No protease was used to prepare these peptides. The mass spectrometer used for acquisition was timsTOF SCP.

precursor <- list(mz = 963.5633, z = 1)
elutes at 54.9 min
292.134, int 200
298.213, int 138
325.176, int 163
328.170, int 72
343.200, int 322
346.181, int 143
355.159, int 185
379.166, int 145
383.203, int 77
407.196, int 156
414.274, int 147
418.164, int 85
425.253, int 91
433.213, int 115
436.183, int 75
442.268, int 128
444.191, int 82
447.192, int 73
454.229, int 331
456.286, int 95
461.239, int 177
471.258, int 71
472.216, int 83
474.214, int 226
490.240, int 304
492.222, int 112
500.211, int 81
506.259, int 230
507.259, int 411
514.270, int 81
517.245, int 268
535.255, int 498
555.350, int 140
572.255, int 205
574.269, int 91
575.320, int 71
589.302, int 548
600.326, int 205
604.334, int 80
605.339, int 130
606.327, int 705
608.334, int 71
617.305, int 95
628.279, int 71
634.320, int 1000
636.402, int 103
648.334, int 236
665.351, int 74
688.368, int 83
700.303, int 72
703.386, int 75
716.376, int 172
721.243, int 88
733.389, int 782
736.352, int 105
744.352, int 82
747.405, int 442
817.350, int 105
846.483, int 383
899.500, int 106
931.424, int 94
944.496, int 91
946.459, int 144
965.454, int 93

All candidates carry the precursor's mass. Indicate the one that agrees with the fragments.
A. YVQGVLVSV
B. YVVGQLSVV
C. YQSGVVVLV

(C)
Number of matched b and y ions: 1 for A, 2 for B and 7 for C.

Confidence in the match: very strong
Fragment ions: [(292.134, "b2"), (298.213, "VVV internal"), (343.200, "SGVV internal"), (379.166, "b3"), (418.164, "b4-H2O"), (436.183, "b4"), (507.259, "a5"), (517.245, "b5-H2O"), (535.255, "b5"), (606.327, "a6"), (617.305, "b6-NH3"), (634.320, "b6"), (716.376, "b7-NH3"), (733.389, "b7"), (846.483, "b8")]